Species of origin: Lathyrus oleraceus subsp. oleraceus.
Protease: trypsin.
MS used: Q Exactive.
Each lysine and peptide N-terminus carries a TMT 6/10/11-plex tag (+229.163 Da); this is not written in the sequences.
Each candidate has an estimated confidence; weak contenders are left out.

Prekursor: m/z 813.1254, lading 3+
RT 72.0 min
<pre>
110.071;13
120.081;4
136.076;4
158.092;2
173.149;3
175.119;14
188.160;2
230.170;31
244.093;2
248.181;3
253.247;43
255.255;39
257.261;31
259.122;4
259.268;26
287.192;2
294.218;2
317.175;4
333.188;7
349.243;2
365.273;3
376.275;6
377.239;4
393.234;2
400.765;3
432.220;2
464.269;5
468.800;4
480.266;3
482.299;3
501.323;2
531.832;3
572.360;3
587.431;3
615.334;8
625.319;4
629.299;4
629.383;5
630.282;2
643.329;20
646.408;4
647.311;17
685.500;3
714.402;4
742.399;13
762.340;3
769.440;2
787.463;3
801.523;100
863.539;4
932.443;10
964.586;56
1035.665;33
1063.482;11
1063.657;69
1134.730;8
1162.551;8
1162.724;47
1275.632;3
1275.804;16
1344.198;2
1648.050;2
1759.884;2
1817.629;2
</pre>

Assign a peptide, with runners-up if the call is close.
KVDYVVLVMGLDQSQER
Reliability: 0.99

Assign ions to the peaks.
136.076: immonium Y, 158.092: y1-NH3, 175.119: y1, 230.170: whole tag, 244.093: internal-DQ, 294.218: b1 2+, 432.220: y3, 587.431: b1, 629.299: y5-H2O, 630.282: y5-NH3, 647.311: y5, 762.340: y6, 801.523: b3, 932.443: y8, 964.586: b4, 1035.665: a5, 1063.482: y9, 1063.657: b5, 1134.730: a6, 1162.551: y10, 1162.724: b6, 1275.632: y11, 1275.804: b7
Another precursor seems to contribute: ATVAGWTASHYATQLTVDGTR, charge 3, m/z 812.42; its peaks: 333.188: y3, 501.323: b3, 572.360: b4, 629.383: b5